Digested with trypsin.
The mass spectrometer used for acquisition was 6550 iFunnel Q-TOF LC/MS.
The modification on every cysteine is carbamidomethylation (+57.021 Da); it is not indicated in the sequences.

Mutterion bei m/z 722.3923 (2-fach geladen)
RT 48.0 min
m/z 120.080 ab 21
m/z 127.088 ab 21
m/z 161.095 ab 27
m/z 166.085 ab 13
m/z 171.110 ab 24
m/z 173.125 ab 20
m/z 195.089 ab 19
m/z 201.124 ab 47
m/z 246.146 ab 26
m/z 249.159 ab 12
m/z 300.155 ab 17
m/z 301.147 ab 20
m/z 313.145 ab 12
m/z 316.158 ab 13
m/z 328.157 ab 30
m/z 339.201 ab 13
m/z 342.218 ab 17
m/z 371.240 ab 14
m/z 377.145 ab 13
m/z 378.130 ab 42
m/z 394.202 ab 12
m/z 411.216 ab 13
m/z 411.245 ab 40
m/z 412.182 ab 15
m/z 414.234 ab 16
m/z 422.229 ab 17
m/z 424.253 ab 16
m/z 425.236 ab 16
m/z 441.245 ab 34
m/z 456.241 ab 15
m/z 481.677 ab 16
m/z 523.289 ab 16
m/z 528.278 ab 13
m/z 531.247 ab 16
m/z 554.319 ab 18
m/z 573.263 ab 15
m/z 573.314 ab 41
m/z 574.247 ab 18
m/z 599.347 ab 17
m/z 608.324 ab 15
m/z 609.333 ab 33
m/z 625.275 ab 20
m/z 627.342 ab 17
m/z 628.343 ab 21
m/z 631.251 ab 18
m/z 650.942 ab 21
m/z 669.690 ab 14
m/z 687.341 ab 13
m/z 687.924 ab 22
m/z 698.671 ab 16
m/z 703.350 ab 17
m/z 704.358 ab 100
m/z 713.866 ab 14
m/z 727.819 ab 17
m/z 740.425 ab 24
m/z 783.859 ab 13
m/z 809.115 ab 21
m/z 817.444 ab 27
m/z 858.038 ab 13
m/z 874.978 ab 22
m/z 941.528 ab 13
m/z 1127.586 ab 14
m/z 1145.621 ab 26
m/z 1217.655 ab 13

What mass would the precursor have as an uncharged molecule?
The m/z less the proton mass (1.00728), all multiplied by 2, is 1442.770 Da.

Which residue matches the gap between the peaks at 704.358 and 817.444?
The gap is 113.086, which matches leucine or isoleucine (L/I), residue mass 113.084.

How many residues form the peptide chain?
13 amino acid residues.

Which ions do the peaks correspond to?
246.146 -> y2 | 704.358 -> y6 | 817.444 -> y7 | 201.124 -> b2 | 414.234 -> b4 | 528.278 -> b5 | 627.342 -> b6 | 740.425 -> b7 | 687.341 -> y6-NH3 | 1127.586 -> y10-NH3 | 609.333 -> b6-H2O | 173.125 -> a2 | 599.347 -> a6 | 377.145 -> int. FDN | 424.253 -> int. NVLP | 441.245 -> int. NNVL | 573.263 -> int. PVFDN | 120.080 -> imm(F)

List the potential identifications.
#1 ISVNNVLPVFDNL: 99%

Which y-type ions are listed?
y2, y6 and y7.

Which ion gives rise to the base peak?
m/z 704.358 is identified as y6, representing the last 6 residues (PVFDNL), charge 1+.

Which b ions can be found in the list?
b2, b4, b5, b6 and b7.